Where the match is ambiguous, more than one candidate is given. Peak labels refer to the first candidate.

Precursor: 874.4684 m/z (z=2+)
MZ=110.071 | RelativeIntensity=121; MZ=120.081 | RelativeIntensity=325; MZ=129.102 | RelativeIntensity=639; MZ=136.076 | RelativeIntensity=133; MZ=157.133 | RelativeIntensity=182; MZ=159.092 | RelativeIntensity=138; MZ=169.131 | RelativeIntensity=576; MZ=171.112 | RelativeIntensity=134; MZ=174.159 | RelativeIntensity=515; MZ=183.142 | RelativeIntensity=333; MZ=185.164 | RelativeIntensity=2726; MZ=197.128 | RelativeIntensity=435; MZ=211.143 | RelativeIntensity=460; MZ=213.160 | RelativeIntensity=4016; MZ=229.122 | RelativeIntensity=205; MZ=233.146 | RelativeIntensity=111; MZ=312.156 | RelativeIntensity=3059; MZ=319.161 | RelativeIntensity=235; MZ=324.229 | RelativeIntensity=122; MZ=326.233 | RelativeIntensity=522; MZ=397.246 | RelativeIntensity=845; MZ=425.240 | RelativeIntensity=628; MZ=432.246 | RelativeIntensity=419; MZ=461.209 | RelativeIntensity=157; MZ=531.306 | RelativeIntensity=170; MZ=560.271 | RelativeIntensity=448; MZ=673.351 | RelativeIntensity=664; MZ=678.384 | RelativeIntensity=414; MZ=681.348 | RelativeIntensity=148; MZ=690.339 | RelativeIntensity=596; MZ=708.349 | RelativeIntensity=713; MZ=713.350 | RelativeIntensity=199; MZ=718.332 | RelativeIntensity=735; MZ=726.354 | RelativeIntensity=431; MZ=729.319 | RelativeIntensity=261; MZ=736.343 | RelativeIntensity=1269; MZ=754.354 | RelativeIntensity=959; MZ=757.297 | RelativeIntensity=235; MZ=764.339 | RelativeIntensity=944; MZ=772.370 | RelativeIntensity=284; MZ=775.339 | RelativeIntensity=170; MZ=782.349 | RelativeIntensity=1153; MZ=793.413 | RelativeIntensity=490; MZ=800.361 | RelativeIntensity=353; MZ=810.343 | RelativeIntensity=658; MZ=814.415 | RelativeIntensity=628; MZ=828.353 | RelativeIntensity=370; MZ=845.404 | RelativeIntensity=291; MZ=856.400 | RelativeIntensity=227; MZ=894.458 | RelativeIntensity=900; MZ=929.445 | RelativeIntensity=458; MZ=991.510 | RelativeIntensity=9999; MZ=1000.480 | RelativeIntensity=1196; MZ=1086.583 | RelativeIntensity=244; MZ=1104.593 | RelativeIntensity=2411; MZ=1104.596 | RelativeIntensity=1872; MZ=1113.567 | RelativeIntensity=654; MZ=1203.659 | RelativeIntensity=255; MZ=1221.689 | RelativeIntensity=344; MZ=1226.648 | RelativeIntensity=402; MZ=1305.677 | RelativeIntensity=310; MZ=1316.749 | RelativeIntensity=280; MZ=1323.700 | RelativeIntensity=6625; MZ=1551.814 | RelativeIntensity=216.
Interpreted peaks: y7 at 814.42, y8 +D at 929.45, y9 +A at 1000.48, y10 +I at 1113.57, y11 +L at 1226.65, y12 +P at 1323.70, y14 +DI at 1551.81, b2 +PV at 197.13, b3 +D at 312.16, b4 +I at 425.24, a2 at 169.13, a4 at 397.25, internal-IPL at 324.23, H immonium at 110.07
Candidates:
* PVDIPLIADTNHSLSR [99%]
Formula: C76H126N22O25; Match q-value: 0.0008; Cleavage: one end was not made by the enzyme; Order not shown by the fragments: P1-V2, T10-R16

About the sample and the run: For digestion, trypsin was used.